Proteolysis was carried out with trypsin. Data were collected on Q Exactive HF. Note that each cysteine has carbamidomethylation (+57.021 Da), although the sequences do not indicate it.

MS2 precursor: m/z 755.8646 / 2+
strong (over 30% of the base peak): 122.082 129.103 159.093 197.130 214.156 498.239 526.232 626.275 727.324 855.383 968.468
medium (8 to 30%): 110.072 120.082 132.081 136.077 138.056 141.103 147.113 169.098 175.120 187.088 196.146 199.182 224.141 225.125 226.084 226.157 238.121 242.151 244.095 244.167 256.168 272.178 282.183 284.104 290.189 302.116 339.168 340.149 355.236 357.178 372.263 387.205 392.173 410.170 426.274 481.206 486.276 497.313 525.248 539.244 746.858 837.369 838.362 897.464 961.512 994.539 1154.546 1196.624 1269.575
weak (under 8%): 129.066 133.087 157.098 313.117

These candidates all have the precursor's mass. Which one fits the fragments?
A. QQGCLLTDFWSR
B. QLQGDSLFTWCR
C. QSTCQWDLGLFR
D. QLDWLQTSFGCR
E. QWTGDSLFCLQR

Option: D; peptide: QLDWLQTSFGCR. Matched b and y ions per candidate: 1 for A, 3 for B, 1 for C, 11 for D and 1 for E.

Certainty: confident, 99%
Peak labels: 120.082 -> F immonium; 159.093 -> W immonium; 175.120 -> y1; 214.156 -> a2; 224.141 -> b2-H2O; 225.125 -> b2-NH3; 242.151 -> b2; 302.116 -> internal DW; 339.168 -> b3-H2O; 340.149 -> b3-NH3; 357.178 -> b3; 392.173 -> y3; 525.248 -> b4-H2O; 526.232 -> b4-NH3; 539.244 -> y4; 626.275 -> y5; 727.324 -> y6; 746.858 -> parent-H2O^2+; 837.369 -> y7-H2O; 838.362 -> y7-NH3; 855.383 -> y7; 968.468 -> y8; 1154.546 -> y9; 1269.575 -> y10